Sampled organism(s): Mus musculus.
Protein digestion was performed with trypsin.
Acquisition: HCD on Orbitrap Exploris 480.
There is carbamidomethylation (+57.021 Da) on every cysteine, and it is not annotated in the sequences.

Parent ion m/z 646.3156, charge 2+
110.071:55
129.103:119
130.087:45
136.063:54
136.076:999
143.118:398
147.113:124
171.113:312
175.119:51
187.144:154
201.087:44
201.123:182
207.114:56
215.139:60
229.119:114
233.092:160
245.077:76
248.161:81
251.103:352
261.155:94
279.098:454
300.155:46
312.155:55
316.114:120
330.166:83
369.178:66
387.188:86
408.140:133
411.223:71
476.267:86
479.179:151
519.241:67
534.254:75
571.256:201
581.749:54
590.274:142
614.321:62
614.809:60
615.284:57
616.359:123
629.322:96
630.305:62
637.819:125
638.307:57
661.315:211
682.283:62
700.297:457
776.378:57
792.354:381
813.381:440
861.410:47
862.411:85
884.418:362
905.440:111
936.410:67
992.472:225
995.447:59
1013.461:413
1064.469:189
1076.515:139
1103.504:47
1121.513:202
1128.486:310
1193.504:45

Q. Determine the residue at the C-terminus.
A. It is lysine (K).

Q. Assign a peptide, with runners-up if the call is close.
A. AVESLMAANEEK [0.99]

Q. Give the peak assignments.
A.
- y1-H2O, 129.103
- y1-NH3, 130.087
- a2, 143.118
- y1, 147.113
- b2, 171.113
- b3, 300.155
- internal ESL-H2O, 312.155
- internal ESL, 330.166
- b4-H2O, 369.178
- b4, 387.188
- y4, 519.241
- y5, 590.274
- y6, 661.315
- y7, 792.354
- y8, 905.440
- y9, 992.472
- y10-H2O, 1103.504
- y10, 1121.513
- b11-NH3, 1128.486